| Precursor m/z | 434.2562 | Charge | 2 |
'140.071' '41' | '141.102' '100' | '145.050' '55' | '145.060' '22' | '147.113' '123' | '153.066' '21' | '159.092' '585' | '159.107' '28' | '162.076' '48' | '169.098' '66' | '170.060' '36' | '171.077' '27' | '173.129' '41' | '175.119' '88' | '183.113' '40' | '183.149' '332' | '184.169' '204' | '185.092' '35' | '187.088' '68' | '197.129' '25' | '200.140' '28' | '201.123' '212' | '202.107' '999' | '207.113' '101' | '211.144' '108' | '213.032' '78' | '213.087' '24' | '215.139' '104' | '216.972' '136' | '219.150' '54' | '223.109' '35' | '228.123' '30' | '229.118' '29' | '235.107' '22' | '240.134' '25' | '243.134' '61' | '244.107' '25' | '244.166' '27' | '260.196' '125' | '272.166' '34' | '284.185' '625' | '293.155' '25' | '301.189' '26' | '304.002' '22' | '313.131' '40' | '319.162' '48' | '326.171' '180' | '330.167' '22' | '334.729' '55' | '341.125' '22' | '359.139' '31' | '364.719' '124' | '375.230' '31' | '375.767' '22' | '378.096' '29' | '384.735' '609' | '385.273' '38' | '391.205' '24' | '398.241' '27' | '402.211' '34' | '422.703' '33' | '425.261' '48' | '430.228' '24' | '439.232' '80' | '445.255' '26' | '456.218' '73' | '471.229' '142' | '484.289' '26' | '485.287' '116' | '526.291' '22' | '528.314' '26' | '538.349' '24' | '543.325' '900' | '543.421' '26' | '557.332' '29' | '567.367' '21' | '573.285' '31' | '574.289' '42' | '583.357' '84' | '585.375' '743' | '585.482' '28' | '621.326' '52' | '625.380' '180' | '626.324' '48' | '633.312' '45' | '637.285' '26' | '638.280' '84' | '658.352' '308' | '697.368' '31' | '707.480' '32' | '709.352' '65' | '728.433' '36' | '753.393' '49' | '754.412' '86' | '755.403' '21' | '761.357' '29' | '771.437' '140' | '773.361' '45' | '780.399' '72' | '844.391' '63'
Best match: LESILHR (prob. 0.60) / LESLLHR (prob. 0.25)
Mass alone cannot separate the I and L versions.
Measured neutral mass: 866.498 Da
Fragment annotation (first sequence):
y1 175.119
a2 215.139
b2 243.134
b3 330.167
y3 425.261
y4 538.349
y5 625.380
y6 754.412

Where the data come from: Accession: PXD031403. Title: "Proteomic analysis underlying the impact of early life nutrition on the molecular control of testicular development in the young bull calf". Organism: Bos taurus. Sample details: material: testes parenchyma. Digested with trypsin. Fragmentation was carried out by HCD, with Q Exactive as the instrument.